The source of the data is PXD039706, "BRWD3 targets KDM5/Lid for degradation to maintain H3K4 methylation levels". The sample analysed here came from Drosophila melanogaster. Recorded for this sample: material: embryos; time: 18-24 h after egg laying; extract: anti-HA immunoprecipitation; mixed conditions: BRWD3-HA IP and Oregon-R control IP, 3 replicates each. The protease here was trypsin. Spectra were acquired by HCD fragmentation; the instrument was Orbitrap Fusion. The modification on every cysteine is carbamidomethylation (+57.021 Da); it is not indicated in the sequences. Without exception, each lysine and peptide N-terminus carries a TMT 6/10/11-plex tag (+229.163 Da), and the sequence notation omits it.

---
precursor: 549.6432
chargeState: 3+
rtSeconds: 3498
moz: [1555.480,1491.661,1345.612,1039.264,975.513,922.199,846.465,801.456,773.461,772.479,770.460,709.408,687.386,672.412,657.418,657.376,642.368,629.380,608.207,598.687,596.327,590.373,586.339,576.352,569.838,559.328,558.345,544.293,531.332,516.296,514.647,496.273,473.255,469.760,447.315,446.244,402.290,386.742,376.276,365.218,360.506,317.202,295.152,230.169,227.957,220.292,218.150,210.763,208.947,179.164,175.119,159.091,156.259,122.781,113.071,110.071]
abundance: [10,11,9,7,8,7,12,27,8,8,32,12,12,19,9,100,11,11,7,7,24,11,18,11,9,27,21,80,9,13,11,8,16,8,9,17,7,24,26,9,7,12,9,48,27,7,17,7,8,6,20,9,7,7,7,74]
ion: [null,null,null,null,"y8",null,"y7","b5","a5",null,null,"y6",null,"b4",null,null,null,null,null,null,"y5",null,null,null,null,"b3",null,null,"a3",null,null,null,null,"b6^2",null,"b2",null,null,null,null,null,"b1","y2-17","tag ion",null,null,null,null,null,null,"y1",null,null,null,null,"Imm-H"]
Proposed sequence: SEIIEHLANVHR (prob. 99%)
Mods: only the fixed ones
Calculated mass: 1645.9103 Da
Backbone bonds with an ion: 8 of 11
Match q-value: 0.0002
Protein's organism: Drosophila melanogaster
Measured neutral mass: 1645.908 Da
Residues whose order the peaks leave open: A8-H11